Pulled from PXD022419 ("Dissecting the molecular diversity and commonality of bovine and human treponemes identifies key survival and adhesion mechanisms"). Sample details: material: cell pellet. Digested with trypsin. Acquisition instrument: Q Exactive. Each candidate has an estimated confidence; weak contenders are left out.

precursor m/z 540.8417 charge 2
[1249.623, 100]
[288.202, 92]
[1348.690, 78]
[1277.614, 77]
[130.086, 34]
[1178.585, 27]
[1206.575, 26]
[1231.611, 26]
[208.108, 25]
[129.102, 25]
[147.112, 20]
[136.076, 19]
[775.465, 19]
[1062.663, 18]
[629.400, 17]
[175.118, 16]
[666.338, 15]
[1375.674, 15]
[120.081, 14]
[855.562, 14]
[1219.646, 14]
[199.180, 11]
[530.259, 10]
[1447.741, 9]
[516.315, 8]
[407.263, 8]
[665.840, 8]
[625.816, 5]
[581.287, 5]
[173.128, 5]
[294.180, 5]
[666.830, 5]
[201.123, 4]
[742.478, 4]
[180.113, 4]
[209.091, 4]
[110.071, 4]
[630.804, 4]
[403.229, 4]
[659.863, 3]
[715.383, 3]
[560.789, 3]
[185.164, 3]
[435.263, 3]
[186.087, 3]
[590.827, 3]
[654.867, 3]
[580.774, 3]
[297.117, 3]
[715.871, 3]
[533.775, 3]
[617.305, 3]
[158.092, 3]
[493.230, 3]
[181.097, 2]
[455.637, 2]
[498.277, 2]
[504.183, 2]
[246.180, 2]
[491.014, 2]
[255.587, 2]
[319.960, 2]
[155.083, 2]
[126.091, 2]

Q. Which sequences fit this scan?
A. QPLLLIDIR
How sure: very strong, 99%

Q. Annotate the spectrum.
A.
ion	m/z
y2	288.202
b2-H2O	208.108
b7-H2O	775.465
y5	629.400
y1	175.118
y7	855.562
y4	516.315
y6	742.478
b2-NH3	209.091
y3	403.229
b4-NH3	435.263
y1-NH3	158.092

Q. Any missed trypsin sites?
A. Zero missed sites.

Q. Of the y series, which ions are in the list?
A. y1, y2, y3, y4, y5, y6 and y7.